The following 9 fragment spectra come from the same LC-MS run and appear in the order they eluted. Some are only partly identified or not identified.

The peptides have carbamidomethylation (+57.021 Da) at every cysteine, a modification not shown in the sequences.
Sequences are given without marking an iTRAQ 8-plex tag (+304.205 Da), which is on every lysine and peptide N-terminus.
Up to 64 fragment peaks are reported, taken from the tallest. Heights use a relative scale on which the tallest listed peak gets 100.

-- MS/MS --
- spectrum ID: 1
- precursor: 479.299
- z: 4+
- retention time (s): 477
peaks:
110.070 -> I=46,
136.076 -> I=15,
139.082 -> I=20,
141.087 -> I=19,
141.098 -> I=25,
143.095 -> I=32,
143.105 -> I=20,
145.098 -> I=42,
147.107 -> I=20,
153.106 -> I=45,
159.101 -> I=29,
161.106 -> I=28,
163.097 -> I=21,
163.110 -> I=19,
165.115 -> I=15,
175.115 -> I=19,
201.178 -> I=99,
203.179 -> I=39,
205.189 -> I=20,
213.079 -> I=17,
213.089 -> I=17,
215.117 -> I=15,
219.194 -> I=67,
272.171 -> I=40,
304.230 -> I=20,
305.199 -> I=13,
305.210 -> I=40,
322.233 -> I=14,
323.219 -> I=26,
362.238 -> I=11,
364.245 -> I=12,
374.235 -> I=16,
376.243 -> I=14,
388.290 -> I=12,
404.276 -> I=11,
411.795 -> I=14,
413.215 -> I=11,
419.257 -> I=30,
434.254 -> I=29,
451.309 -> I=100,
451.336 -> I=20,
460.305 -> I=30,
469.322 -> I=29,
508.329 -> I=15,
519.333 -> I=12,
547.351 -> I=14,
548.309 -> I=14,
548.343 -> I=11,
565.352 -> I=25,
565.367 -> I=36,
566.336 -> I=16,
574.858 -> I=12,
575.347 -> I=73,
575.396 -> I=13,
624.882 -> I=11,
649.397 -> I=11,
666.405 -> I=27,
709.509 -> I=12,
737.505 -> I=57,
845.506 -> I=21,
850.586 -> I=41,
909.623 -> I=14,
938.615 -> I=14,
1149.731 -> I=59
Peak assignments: 451.309: y1 | 565.367: y2 | 666.405: y3 | 737.505: b1 | 850.586: b2 | 469.322: b3 2+ | 1149.731: b5 | 575.347: b5 2+ | 624.882: b6 2+ | 548.343: y2-NH3 | 374.235: y4-H2O 2+ | 460.305: b3-H2O 2+ | 709.509: a1 | 909.623: a3 | 305.210: tag ion
Match: KLSPDVTNK
Match confidence: 0.99

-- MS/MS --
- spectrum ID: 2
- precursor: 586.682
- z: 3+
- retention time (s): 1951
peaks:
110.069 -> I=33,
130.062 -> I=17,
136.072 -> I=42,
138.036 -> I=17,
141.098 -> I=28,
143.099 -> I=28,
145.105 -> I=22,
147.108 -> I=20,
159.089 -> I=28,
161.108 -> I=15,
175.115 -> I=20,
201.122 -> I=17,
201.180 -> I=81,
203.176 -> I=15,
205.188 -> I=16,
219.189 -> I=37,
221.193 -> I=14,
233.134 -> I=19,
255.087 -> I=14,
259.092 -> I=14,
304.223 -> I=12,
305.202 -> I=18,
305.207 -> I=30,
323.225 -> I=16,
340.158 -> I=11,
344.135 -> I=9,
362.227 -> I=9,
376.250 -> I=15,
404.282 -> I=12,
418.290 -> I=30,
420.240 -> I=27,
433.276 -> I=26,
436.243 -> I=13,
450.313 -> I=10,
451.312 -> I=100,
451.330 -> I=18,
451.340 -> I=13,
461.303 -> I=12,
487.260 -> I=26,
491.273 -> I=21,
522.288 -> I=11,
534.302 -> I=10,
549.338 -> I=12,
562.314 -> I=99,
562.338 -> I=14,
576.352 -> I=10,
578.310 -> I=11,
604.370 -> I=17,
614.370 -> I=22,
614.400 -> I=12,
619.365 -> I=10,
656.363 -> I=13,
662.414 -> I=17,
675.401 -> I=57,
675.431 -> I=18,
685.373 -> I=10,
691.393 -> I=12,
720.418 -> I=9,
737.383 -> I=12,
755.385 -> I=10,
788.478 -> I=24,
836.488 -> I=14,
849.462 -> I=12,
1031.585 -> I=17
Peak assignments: 451.312: y1 | 614.370: y2 | 433.276: b1 | 562.314: b2 | 675.401: b3 | 788.478: b4 | 1031.585: b6
Match: QEIIQDLYK
Match confidence: 0.95

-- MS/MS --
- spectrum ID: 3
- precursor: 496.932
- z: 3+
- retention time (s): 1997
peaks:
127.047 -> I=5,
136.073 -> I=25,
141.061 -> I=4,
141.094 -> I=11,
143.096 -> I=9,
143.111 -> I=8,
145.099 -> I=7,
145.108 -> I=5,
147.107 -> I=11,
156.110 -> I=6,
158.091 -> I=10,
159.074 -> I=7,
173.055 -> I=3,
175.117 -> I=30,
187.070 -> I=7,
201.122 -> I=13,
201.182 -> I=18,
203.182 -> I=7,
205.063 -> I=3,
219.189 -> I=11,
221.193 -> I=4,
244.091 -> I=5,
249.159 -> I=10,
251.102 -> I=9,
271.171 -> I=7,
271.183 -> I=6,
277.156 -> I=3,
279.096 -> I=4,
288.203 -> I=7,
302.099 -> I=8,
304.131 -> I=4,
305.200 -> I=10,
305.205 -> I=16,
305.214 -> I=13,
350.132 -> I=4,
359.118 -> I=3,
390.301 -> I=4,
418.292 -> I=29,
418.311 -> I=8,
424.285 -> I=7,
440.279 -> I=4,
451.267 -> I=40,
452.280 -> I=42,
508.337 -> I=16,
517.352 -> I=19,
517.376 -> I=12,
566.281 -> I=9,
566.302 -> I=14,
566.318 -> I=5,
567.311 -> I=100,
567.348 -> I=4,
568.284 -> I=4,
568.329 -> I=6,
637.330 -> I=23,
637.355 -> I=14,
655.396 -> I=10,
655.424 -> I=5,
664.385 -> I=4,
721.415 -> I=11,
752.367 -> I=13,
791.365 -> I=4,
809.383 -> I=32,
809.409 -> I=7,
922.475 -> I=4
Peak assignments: 175.117: y1 | 288.203: y2 | 451.267: y3 | 566.302: y4 | 637.330: y5 | 752.367: y6 | 809.383: y7 | 922.475: y8 | 452.280: b1 | 567.311: b2 | 158.091: y1-NH3 | 271.171: y2-NH3 | 791.365: y7-H2O | 424.285: a1 | 173.055: internal GD | 187.070: internal DA | 249.159: internal YL-CO | 277.156: internal YL | 302.099: internal DAD | 359.118: internal GDAD | 136.073: imm. Y | 305.214: tag ion
Match: FDLGDADYLR
Match confidence: 0.99

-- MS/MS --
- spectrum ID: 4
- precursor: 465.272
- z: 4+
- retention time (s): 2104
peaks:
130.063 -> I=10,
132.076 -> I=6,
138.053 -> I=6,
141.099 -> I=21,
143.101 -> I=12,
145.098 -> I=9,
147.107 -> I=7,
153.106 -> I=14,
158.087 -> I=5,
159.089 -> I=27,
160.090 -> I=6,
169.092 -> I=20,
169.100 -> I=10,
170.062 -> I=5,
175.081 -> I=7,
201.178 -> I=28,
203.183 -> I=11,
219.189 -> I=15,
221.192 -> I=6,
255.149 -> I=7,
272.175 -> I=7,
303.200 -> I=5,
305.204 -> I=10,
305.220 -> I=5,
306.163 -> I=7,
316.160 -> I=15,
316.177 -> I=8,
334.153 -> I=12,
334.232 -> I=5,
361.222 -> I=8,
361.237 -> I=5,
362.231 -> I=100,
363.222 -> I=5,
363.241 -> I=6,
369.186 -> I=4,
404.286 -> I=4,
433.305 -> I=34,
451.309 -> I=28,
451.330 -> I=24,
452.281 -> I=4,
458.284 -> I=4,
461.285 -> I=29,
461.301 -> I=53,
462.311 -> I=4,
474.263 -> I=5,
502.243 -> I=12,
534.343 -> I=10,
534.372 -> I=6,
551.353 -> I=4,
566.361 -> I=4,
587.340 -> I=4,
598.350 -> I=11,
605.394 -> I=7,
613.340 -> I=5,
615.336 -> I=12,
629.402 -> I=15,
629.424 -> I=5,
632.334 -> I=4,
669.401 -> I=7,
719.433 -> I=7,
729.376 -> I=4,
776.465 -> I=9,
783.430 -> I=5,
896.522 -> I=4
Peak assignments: 451.309: y1 | 598.350: y2 | 669.401: y3 | 783.430: y4 | 896.522: y5 | 615.336: y7 2+ | 362.231: b1 | 461.301: b2 | 629.402: b4 | 776.465: b5 | 605.394: y3-CH4SO | 719.433: y4-CH4SO | 433.305: a2 | 334.153: internal FW | 502.243: internal PAFW | 729.376: internal PAFWLN | 159.089: imm. W
Match: GVPAFWLNAM(ox)K
Match confidence: 0.99

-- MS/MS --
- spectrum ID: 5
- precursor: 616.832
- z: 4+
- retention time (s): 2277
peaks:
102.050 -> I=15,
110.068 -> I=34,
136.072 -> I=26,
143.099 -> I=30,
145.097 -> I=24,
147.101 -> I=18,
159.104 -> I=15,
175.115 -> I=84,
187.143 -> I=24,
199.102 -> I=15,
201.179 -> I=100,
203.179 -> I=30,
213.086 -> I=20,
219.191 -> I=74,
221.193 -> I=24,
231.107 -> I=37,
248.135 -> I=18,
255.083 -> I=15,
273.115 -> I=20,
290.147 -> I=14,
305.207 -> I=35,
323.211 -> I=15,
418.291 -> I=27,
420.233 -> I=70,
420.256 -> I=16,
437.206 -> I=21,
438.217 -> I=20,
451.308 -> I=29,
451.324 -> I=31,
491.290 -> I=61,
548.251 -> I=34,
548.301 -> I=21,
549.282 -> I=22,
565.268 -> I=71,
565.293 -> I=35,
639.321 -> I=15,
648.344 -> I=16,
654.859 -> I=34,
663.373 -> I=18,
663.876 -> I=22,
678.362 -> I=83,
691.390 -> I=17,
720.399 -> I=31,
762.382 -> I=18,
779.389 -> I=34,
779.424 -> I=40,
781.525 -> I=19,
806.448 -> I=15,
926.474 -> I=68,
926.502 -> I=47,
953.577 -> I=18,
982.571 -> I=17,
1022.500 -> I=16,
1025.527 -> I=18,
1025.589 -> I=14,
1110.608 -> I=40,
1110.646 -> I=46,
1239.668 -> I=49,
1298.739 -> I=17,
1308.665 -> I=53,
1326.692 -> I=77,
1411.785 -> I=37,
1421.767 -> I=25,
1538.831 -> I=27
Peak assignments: 175.115: y1 | 290.147: y2 | 437.206: y3 | 565.268: y4 | 678.362: y5 | 779.389: y6 | 926.474: y7 | 1025.527: y8 | 420.233: b1 | 549.282: b2 | 491.290: b3 2+ | 1110.608: b4 | 1239.668: b5 | 1326.692: b6 | 720.399: b7 2+ | 1538.831: b8 | 273.115: y2-NH3 | 548.251: y4-NH3 | 762.382: y6-NH3 | 1308.665: b6-H2O | 654.859: b6-H2O 2+ | 1421.767: b7-H2O | 953.577: a3 | 691.390: internal EKE
Match: DEKEESLVFTLQFDR
Match confidence: 0.99

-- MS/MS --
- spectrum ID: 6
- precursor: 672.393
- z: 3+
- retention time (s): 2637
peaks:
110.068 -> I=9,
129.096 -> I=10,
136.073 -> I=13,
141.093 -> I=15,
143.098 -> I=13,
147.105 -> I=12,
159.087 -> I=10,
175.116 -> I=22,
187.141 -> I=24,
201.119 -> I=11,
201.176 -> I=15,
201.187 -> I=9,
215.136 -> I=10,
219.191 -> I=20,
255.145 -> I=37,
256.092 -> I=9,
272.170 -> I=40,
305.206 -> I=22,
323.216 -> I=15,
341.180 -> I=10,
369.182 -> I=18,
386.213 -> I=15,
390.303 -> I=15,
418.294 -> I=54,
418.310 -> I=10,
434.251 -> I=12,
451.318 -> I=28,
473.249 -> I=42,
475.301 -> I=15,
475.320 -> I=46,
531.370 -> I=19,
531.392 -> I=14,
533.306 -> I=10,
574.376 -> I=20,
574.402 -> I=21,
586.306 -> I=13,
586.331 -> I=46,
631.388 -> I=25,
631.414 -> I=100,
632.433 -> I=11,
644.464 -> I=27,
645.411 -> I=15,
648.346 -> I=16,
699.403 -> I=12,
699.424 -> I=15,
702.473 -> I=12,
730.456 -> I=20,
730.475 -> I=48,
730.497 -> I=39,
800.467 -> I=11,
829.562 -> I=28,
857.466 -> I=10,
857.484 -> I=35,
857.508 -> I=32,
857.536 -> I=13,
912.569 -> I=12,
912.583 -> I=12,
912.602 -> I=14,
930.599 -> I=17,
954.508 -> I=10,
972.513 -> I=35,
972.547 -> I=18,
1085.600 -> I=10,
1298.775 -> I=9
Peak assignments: 175.116: y1 | 272.170: y2 | 386.213: y3 | 473.249: y4 | 586.331: y5 | 699.424: y6 | 800.467: y7 | 857.484: y8 | 972.513: y9 | 1085.600: y10 | 533.306: y16 3+ | 418.294: b1 | 475.320: b2 | 574.376: b3 | 631.414: b4 | 730.475: b5 | 930.599: b7 | 255.145: y2-NH3 | 369.182: y3-NH3 | 954.508: y9-H2O | 912.583: b7-H2O | 1298.775: b11-H2O | 390.303: a1
Match: IGVGVVTLDGTILSNPR
Match confidence: 0.99

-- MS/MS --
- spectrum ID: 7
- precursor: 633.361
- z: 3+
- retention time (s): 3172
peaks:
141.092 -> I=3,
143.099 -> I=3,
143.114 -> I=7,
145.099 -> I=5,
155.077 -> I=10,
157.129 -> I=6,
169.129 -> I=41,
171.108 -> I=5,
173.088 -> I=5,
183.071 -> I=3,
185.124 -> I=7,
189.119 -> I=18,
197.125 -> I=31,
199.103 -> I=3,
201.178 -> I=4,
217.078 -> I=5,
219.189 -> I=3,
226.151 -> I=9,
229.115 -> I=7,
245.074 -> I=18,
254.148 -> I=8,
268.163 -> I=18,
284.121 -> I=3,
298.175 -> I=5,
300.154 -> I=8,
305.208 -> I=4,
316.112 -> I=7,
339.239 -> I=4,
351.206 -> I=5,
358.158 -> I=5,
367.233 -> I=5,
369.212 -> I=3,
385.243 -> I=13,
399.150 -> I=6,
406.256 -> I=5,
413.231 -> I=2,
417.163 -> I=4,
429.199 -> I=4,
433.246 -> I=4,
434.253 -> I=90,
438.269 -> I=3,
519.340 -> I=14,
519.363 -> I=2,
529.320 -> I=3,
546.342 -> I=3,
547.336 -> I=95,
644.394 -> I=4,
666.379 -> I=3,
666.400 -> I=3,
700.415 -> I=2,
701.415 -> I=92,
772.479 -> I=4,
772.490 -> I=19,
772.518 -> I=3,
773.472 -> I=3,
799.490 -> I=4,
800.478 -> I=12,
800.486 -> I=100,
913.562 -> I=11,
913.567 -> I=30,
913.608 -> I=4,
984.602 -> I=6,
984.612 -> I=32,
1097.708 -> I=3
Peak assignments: 385.243: y4 | 434.253: b1 | 547.336: b2 | 644.394: b3 | 701.415: b4 | 800.486: b5 | 913.567: b6 | 984.602: b7 | 1097.708: b8 | 367.233: y4-H2O | 529.320: b2-H2O | 406.256: a1 | 519.340: a2 | 772.490: a5 | 254.148: internal PGV | 268.163: internal LPG | 298.175: internal TPV | 300.154: internal ALD | 316.112: internal DEA | 369.212: internal ATPV | 417.163: internal DEAT | 429.199: internal ALDE | 438.269: internal PGVLA
Match: ELPGVLALDEATPVAV
Match confidence: 0.99

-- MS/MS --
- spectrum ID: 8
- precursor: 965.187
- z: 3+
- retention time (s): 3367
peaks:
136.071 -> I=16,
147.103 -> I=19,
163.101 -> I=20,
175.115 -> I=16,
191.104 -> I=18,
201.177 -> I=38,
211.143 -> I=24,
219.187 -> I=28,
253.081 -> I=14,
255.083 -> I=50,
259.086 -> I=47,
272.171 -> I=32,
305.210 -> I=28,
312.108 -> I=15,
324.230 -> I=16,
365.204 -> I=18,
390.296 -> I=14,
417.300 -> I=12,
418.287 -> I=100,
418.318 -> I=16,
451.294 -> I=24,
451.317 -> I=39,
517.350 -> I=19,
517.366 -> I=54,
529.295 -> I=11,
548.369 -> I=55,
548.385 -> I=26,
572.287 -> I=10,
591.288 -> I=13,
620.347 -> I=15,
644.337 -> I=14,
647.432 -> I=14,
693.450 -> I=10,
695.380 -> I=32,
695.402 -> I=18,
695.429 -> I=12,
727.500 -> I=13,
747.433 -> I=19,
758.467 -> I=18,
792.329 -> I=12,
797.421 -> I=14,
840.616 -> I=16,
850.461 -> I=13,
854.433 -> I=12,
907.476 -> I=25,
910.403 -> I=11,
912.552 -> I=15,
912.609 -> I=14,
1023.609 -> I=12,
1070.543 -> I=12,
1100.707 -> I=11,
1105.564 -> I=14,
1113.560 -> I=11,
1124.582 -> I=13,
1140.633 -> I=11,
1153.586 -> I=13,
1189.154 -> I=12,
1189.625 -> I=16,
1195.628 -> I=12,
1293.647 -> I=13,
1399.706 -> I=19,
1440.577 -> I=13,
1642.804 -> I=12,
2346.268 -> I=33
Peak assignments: 451.317: y1 | 548.369: y2 | 647.432: y3 | 912.552: y5 | 1189.154: y17 2+ | 517.366: b2 | 727.500: b4 | 2346.268: b17 | 758.467: y4-NH3 | 390.296: a1 | 324.230: internal PLL | 305.210: tag ion
Match: IVPLLMEEFNYTNIHQVPK
Match confidence: 0.90

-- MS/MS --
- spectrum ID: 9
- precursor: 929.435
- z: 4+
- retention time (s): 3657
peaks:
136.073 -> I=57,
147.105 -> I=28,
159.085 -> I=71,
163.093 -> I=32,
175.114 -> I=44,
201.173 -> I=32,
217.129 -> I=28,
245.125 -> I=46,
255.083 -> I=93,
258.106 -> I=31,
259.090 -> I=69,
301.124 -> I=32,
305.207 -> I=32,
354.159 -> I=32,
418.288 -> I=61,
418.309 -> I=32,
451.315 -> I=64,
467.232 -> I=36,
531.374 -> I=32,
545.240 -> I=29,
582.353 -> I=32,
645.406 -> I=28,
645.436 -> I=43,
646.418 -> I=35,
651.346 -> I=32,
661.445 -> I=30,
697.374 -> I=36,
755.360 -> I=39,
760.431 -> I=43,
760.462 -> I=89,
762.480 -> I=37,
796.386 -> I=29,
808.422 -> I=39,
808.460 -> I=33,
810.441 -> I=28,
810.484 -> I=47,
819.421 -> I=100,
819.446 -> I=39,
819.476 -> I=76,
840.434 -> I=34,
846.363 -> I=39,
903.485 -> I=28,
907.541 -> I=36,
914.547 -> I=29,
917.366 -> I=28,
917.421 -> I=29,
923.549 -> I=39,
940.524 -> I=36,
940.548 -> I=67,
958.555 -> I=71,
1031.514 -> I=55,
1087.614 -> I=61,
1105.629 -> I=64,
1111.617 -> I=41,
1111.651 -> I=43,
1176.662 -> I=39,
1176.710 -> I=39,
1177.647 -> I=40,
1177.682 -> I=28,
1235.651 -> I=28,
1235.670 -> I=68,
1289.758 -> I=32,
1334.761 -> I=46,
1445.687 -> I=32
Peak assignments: 651.346: y5 | 819.446: y7 | 755.360: y13 2+ | 531.374: b2 | 645.436: b3 | 760.462: b4 | 958.555: b6 | 1105.629: b7 | 1176.662: b8 | 1289.758: b9 | 467.232: y8-NH3 2+ | 1445.687: y13-CH4SO | 940.548: b6-H2O | 1087.614: b7-H2O | 846.363: internal PFWNWD
Match: LINDPTFALPFWNWDAPEGM(ox)EMPAIFTDR
Match confidence: 0.45
Other candidates: LINDPTFALPFWNWDAPEGMEM(ox)PAIFTDR (0.40)

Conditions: Material from Arachis hypogaea was analysed. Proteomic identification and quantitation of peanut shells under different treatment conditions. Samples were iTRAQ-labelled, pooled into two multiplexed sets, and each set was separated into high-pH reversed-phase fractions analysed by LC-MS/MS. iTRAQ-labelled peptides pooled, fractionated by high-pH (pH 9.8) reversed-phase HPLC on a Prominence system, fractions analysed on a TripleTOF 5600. Conditions of this sample: run type: fraction series; material: shell; extract: high-pH reversed-phase peptide fraction; itraq channels: mixed treatment conditions. Peptides were generated by digestion with trypsin. Instrument used: TripleTOF 5600.